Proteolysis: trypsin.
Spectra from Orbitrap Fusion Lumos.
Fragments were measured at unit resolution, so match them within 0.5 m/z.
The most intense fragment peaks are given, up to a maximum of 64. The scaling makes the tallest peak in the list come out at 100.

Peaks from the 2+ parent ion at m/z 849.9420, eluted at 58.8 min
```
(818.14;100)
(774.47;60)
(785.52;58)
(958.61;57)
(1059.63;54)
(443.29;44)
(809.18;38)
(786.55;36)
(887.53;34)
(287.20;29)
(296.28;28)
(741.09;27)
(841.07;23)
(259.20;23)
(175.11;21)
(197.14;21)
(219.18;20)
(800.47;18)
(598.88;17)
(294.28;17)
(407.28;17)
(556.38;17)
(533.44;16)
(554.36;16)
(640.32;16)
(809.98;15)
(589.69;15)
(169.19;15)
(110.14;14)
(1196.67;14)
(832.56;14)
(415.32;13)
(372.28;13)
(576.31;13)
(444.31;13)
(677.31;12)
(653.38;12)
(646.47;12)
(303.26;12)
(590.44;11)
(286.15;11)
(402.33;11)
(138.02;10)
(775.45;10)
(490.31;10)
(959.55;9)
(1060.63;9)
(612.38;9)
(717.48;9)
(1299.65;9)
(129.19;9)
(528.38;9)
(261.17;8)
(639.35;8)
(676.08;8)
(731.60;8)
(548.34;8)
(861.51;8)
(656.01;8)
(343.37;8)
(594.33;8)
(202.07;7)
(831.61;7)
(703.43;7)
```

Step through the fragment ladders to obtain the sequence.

Precursor: m/z 849.9420; charge: 2+; neutral mass: 1697.869 Da.

Reading from the C-terminal end, the y series starts at water plus a proton (19.018):
y1 175.11: +156.09 = R
y2 303.26: +128.15 = K/Q
y3 402.33: +99.07 = V
y4 533.44: +131.11 = M
y5 646.47: +113.03 = L/I
y6 717.48: +71.01 = A
y7 774.47: +56.99 = G
y8 887.53: +113.06 = L/I
y9 958.61: +71.08 = A
y10 1059.63: +101.02 = T
y11 1196.67: +137.04 = H
How far from the last y ion to MH+? 502.21 = a gap of unknown composition

Take a proton (1.007) as the start and read the b series from the N-terminus:
b2 219.18: +218.17 = possibly A + F, or A + M(+15.99), or M + S
b(n) 640.32: +421.14 = a gap of unknown composition

Across the two ladders, b 219.18 to the complement of y 1196.67: 284.03 = possibly F + H, or H + M(+15.99), or K/Q + R

That gives [218.17 Da][284.03 Da]HTALGALMV(K/Q)R; these steps do not settle the rest. L is written for L/I.

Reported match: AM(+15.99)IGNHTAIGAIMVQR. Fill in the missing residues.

218.17 = AM(+15.99) (calculated 218.073)
284.03 = IGN (calculated 284.148)
The peptide's calculated mass is 1697.871 Da.

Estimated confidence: very strong
Interpreted peaks: 175.11 (y1), 303.26 (y2), 402.33 (y3), 533.44 (y4), 646.47 (y5), 717.48 (y6), 774.47 (y7), 887.53 (y8), 958.61 (y9), 1059.63 (y10), 1196.67 (y11), 598.88 (y11 2+), 656.01 (y12 2+), 741.09 (y14 2+), 219.18 (b2), 640.32 (b6), 286.15 (y2-NH3), 202.07 (b2-NH3), 612.38 (a6), 841.07 (prec-H2O 2+), 110.14 (Imm-H), 775.45 (y7 13C), 959.55 (y9 13C), 1060.63 (y10 13C)